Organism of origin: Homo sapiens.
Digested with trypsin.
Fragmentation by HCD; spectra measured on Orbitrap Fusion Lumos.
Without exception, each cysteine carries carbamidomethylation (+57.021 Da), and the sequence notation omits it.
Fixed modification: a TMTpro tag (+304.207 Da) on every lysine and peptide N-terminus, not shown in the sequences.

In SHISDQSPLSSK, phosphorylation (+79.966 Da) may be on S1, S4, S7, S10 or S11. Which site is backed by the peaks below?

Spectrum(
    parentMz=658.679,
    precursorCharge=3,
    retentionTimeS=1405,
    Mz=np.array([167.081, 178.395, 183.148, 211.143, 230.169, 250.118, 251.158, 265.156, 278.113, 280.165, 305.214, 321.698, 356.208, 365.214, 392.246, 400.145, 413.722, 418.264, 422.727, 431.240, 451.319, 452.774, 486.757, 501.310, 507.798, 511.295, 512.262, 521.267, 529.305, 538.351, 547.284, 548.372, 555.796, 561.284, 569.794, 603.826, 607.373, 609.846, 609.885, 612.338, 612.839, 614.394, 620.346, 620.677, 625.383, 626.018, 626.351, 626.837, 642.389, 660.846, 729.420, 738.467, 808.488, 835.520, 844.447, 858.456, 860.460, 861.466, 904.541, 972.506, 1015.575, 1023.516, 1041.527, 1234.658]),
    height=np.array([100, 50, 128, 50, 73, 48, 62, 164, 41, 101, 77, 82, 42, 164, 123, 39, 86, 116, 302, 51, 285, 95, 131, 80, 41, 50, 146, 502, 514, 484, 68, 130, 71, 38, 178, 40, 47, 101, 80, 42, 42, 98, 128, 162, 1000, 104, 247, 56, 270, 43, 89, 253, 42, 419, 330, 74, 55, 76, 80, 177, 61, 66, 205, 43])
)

The modification must be on S7, not on S4, to fit b5 2+ at 422.727, b5 at 844.447 and b6 at 972.506. What is seen for y3 at 625.383, y4 at 738.467 and y5 at 835.520 fits S7 and does not fit S10. The observation of y2 at 538.351, y3 at 625.383 and y5 at 835.520 is consistent with S7 and inconsistent with S11. The modification sits at S7, so the peptide is SHISDQS(ph)PLSSK.

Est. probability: 0.99
Labelled peaks:
| m/z | ion |
|---|---|
| 183.15 | PL-CO internal |
| 211.14 | PL internal |
| 265.16 | b2 2+ |
| 305.21 | intact tag |
| 321.70 | b3 2+ |
| 356.21 | b4-H2O 2+ |
| 365.21 | b4 2+ |
| 392.25 | b1 |
| 413.72 | b5-H2O 2+ |
| 418.26 | y5 2+ |
| 422.73 | b5 2+ |
| 451.32 | y1 |
| 452.77 | y6-H3PO4 2+ |
| 486.76 | b6 2+ |
| 501.31 | a2 |
| 511.30 | b2-H2O |
| 521.27 | b7-H3PO4 2+ |
| 529.31 | b2 |
| 538.35 | y2 |
| 569.79 | b8-H3PO4 2+ |
| 607.37 | y3-H2O |
| 614.39 | a3 |
| 625.38 | y3 |
| 626.02 | parent-H3PO4 3+ |
| 642.39 | b3 |
| 729.42 | b4 |
| 738.47 | y4 |
| 835.52 | y5 |
| 844.45 | b5 |
| 904.54 | y6-H3PO4 |
| 972.51 | b6 |
| 1041.53 | b7-H3PO4 |
| 1234.66 | y9-H3PO4 |